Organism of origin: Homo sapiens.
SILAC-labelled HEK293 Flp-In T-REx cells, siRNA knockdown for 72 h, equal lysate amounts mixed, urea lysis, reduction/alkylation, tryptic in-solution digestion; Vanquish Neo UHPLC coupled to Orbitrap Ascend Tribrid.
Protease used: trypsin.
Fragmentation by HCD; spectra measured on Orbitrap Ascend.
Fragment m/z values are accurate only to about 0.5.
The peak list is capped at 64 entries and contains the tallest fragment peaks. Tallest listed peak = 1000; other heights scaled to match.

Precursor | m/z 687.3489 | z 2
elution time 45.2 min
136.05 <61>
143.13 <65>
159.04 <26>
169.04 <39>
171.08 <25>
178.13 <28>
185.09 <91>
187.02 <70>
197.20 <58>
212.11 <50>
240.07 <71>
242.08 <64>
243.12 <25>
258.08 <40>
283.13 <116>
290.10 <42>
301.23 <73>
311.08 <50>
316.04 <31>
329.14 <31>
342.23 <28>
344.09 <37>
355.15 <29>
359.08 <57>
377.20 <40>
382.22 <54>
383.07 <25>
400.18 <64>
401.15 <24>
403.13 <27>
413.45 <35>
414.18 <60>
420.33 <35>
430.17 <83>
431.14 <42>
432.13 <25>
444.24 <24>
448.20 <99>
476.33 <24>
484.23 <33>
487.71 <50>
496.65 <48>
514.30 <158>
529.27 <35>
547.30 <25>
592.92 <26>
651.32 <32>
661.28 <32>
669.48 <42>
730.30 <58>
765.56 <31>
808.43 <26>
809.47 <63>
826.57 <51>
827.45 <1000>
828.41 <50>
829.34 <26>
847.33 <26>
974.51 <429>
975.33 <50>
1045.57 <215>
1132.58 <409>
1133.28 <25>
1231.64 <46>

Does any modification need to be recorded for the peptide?
Modified: yes (a heavy SILAC label on R13).

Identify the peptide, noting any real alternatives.
AAVSAFPTDSLER(+10)
Confidence: 99%
Other contenders: none

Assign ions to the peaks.
b2 143.13
y1 185.09
b3 242.08
a4 301.23
b4 329.14
b5-H2O 382.22
b5 400.18
b5 M+1 401.15
y4 514.30
b6-H2O 529.27
b6 547.30
y6 730.30
y7-H2O 809.47
y7 827.45
y7 M+1 828.41
y8 974.51
y8 M+1 975.33
y9 1045.57
y10 1132.58
y11 1231.64

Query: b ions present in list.
b2, b3, b4, b5 and b6.

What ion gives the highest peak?
The signal at m/z 827.45 is annotated y7: the last 7 residues (PTDSLER), charge 1+.

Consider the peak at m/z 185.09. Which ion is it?
Ion y1 is the peak at m/z 185.09: the last residue (R), charge 1+.